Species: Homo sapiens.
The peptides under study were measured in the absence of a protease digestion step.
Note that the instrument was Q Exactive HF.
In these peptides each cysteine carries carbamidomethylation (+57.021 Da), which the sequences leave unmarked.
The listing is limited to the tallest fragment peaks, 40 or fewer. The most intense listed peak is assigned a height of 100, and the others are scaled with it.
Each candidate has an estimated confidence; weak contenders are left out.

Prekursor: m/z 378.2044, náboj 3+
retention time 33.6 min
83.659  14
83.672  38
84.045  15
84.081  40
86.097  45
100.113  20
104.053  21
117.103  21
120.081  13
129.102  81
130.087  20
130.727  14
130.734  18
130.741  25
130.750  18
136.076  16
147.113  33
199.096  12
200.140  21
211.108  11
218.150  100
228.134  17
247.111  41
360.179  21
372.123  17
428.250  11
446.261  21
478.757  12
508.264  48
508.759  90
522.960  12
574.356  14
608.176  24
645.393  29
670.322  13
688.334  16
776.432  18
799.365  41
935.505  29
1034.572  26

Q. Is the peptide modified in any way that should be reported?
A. Nope.

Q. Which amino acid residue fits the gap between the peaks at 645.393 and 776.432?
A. The spacing of 131.039 matches methionine (M), whose residue mass is 131.040.

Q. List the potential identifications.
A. {"VQEMAKLDAK": "near certain"}

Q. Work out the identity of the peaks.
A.
ion	m/z
y2	218.150
y9-NH3(2+)	508.759
y1-H2O	129.102
y9-H2O(2+)	508.264
L/I immonium	86.097
K-NH3 immonium	84.081
y1	147.113
y6	645.393
M immonium	104.053
a2	200.140
y4	446.261
y1-NH3	130.087
y7	776.432
b2	228.134
E-H2O immonium	84.045
y5	574.356
b6-NH3	670.322
y4-H2O	428.250
b2-NH3	211.108

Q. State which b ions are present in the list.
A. b2.

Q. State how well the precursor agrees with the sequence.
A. The theoretical m/z is 378.2059, which gives an error of -3.9 ppm.

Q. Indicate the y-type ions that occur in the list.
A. y1, y2, y4, y5, y6 and y7.